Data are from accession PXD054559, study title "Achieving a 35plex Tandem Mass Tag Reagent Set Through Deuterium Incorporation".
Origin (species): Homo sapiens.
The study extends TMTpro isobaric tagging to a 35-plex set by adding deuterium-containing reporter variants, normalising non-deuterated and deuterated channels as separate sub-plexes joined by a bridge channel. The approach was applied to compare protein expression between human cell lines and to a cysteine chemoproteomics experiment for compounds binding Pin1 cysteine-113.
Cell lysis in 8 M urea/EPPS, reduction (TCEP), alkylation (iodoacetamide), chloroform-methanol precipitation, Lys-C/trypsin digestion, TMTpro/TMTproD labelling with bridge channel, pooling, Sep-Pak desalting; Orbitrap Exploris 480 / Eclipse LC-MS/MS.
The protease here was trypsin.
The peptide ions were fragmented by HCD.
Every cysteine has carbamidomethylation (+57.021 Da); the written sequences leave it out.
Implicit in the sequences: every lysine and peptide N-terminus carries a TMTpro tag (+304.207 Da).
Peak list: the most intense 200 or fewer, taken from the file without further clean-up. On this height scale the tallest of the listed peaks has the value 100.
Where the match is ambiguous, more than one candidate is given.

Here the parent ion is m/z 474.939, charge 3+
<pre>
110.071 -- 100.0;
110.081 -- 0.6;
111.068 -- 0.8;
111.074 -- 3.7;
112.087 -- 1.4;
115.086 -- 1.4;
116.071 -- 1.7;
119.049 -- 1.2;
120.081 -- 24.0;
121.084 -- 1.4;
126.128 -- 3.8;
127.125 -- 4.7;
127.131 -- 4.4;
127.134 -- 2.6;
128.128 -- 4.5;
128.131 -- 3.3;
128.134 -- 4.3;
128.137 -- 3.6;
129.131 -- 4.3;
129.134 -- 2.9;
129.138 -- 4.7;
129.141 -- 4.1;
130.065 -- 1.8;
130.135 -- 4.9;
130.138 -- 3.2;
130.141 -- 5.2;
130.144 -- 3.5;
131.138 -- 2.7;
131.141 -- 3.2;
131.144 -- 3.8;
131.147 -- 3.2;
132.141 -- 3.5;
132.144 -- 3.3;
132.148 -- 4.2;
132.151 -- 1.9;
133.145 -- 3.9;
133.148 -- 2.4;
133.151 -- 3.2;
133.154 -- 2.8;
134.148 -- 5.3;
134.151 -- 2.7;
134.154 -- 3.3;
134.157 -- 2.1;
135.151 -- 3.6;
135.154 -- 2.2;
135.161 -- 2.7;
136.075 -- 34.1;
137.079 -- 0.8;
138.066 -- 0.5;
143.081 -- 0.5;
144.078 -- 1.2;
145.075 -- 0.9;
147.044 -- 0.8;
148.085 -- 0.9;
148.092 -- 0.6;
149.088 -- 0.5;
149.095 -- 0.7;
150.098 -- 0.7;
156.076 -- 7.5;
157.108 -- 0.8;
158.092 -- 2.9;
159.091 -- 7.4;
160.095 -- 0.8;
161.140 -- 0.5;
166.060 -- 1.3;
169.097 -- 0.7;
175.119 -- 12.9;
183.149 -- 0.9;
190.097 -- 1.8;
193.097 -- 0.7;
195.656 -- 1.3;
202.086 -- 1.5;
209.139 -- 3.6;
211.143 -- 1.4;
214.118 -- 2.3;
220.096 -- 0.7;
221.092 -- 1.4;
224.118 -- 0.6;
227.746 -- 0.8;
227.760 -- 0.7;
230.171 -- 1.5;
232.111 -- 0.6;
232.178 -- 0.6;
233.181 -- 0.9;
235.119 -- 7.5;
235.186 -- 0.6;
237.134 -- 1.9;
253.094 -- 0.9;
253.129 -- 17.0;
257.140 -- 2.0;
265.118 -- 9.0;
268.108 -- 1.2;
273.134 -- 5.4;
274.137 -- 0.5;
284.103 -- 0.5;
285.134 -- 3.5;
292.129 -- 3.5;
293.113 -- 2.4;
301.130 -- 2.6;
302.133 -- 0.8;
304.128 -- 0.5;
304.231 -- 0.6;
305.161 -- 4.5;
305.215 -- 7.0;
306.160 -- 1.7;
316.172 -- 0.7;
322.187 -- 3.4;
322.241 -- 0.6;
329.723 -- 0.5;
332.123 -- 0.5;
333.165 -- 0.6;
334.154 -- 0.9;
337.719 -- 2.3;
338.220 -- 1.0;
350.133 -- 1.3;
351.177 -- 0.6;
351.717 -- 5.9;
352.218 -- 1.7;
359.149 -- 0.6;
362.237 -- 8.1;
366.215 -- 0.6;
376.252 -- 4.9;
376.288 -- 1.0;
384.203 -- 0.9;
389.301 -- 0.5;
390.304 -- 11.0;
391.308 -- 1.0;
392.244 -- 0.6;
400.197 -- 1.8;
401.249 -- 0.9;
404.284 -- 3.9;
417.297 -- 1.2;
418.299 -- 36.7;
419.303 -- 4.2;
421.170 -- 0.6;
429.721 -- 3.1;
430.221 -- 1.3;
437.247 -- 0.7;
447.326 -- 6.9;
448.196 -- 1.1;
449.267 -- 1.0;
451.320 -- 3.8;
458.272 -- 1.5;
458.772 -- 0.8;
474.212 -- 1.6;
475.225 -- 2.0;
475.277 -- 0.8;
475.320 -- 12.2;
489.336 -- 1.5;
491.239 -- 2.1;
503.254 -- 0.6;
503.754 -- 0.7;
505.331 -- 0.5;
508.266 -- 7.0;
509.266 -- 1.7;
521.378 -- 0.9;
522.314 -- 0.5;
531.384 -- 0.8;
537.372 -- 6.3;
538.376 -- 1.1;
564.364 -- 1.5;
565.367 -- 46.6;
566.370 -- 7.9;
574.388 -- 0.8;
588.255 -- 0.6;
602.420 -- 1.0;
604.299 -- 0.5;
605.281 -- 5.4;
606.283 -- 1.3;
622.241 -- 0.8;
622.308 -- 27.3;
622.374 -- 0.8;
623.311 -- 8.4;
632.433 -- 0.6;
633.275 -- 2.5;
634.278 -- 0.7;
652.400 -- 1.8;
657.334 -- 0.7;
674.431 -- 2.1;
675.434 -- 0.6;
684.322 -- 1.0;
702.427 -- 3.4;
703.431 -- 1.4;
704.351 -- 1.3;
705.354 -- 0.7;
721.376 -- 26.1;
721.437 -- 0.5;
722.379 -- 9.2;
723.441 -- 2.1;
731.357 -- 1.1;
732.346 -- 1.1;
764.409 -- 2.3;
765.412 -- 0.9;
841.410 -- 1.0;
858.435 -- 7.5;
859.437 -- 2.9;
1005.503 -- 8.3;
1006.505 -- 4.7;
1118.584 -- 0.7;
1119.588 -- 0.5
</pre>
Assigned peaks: y1 (175.119), y2 (322.187), y3 (508.266), y4 (622.308), y5 (721.376), y6 (858.435), y6^2 (429.721), y7 (1005.503), y7^2 (503.254), b1 (418.299), b2 (565.367), b3 (702.427), b3^2 (351.717), b4^2 (401.249), b5^2 (458.272), y1-18 (157.108), y1-17 (158.092), y2-17 (305.161), y3-17 (491.239), y4-18 (604.299), y4-17 (605.281), y5-17 (704.351), y6-17 (841.410), b4-18^2 (392.244), b5-18^2 (449.267), a1 (390.304), a2 (537.372), a3 (674.431), internal HV-28 (209.139), internal VN (214.118), internal HV (237.134), internal FH-28 (257.140), internal NW-28 (273.134), internal FH (285.134), internal NW (301.130), internal WF-28 (306.160), internal WF (334.154), internal HVN (351.177), internal FHV (384.203), internal VNW (400.197), internal NWF (448.196), H immonium (110.071), R-17 immonium (112.087), F immonium (120.081), W immonium (159.091), cleaved tag (305.215), reporter (126.128), reporter (127.125), reporter (127.131), reporter (127.134), reporter (128.128), reporter (128.131), reporter (128.134), reporter (128.137), reporter (129.131), reporter (129.134), reporter (129.138), reporter (129.141), reporter (130.135), reporter (130.138), reporter (130.141), reporter (130.144), reporter (131.138), reporter (131.141), reporter (131.144), reporter (131.147), reporter (132.141), reporter (132.144), reporter (132.148), reporter (132.151), reporter (133.145), reporter (133.148), reporter (133.151), reporter (133.154), reporter (134.148), reporter (134.151), reporter (134.154), reporter (134.157), reporter (135.151), reporter (135.154), reporter (135.161), H immonium isotope (111.074), F immonium isotope (121.084), W immonium isotope (160.095), internal NW-28 isotope (274.137), internal NW isotope (302.133), b3^2 isotope (352.218), a1 isotope (391.308), b1 isotope (419.303), y6^2 isotope (430.221), b5^2 isotope (458.772), y7^2 isotope (503.754), y3 isotope (509.266), a2 isotope (538.376), b2 isotope (566.370), y4-17 isotope (606.283), y4 isotope (623.311), a3 isotope (675.434), b3 isotope (703.431), y5-17 isotope (705.354), y5 isotope (722.379), y6 isotope (859.437), y7 isotope (1006.505)
What it could be:
1) IFHVNWFR, 0.99
Modifications: only the fixed ones; Bond coverage: 7 of 7; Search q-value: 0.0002; Measured neutral mass: 1421.795 Da; Residues the ladder does not order: none